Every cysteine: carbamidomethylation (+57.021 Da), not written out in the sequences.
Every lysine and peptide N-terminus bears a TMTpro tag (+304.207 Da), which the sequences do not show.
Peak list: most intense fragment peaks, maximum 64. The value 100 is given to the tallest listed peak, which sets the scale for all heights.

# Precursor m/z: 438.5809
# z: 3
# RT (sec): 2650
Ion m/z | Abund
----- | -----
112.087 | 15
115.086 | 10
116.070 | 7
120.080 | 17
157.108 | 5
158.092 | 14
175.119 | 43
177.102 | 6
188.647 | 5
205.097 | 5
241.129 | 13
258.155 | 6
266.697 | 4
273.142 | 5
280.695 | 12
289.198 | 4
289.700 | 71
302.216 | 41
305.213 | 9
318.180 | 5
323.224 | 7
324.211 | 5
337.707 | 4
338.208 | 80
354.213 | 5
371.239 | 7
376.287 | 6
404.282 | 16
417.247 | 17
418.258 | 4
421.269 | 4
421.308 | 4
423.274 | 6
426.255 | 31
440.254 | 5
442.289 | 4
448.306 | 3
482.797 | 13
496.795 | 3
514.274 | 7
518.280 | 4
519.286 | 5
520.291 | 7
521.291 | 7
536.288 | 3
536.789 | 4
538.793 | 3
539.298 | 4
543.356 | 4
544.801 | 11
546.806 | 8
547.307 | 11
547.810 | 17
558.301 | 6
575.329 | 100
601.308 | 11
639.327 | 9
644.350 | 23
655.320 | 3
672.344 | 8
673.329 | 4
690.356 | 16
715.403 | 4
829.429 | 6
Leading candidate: VRN(+0.98)GFLM(+15.99)R [0.99]
PTMs: deamidation on N3 and oxidation on M7
Elemental formula: C51[13C]7H97N15[15N]2O15S
Theoretical neutral mass: 1312.7246 Da
Precursor mass error: -2.9 ppm
Matched intensity: 49%
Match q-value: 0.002
Assignments: 112.087 = immonium R-17; 120.080 = immonium F; 157.108 = y1-18; 158.092 = y1-17; 175.119 = y1; 258.155 = y2-64; 280.695 = b2^2; 305.213 = whole tag; 318.180 = internal GFL; 338.208 = b3^2; 371.239 = y3-64; 376.287 = a1; 404.282 = b1; 417.247 = precursor-64^3; 440.254 = b5^2; 496.795 = b6^2; 543.356 = b2-17; 575.329 = y5-64; 639.327 = y5; 690.356 = y6-64; 715.403 = b4-17

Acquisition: The sample was sourced from Homo sapiens. The peptides result from digestion with trypsin. The fragmentation method was HCD, and the measurements were made on Orbitrap Exploris 480.